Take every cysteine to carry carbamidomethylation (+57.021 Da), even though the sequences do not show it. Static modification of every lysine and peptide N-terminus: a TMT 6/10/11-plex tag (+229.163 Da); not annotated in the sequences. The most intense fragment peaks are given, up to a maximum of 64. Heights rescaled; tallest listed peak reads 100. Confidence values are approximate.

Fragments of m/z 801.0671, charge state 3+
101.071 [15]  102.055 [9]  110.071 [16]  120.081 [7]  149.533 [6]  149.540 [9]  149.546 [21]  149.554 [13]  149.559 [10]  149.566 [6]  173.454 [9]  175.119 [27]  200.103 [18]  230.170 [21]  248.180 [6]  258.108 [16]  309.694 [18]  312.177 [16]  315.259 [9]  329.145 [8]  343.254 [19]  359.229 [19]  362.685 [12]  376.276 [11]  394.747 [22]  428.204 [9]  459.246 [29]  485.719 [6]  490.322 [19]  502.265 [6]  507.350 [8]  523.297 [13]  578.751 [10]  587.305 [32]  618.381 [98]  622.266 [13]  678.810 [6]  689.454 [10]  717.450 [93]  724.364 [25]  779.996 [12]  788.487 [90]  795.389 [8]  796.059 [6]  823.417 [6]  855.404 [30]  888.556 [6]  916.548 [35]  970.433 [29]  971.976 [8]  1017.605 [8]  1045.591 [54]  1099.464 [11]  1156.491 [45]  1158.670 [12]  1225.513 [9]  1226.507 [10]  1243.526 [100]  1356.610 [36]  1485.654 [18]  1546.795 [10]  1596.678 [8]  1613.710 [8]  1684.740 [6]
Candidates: {"IFQVAQELSGEDMHQFHR": "very high"}
Precursor error: -2.2 ppm; Matched intensity: 83%; Bond coverage: 17 of 17; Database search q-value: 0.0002; Taxon: Homo sapiens; Precursor neutral mass: 2400.179 Da; Residues the ladder does not order: none
Assigned peaks: imm(Q) = 101.071, imm(E) = 102.055, imm(H) = 110.071, imm(F) = 120.081, y1+ = 175.119, int(AQ) = 200.103, tag ion = 230.170, int(QE) = 258.108, y2+ = 312.177, a1+ = 315.259, int(AQE) = 329.145, b1+ = 343.254, y5++ = 362.685, y6++ = 428.204, y3+ = 459.246, y7++ = 485.719, b2+ = 490.322, y9++ = 578.751, y4+ = 587.305, b3+ = 618.381, y10++ = 622.266, y11++ = 678.810, a4+ = 689.454, b4+ = 717.450, y5+ = 724.364, b5+ = 788.487, precursor-NH3+++ = 795.389, y6+ = 855.404, b6+ = 916.548, y7+ = 970.433, b15++ = 971.976, b7+ = 1045.591, y8+ = 1099.464, y9+ = 1156.491, b8+ = 1158.670, y10-H2O+ = 1225.513, y10-NH3+ = 1226.507, y10+ = 1243.526, y11+ = 1356.610, y12+ = 1485.654, b12+ = 1546.795, y13-NH3+ = 1596.678, y13+ = 1613.710, y14+ = 1684.740

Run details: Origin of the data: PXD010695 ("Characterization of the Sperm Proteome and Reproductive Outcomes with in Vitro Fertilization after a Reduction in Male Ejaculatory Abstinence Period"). The sample originates from Homo sapiens. The study asks why semen from a short ejaculatory abstinence gives better sperm quality and IVF outcomes. Normal men gave a semen sample after 3–7 days of abstinence and a second one after 1–3 hours, and sperm proteomes and protein lysine modifications were compared between the two abstinence periods. Sample details: material: sperm from semen; clinical group: normal. Cleaved with trypsin. The peptide ions were fragmented by HCD; the mass spectrometer was Orbitrap Fusion.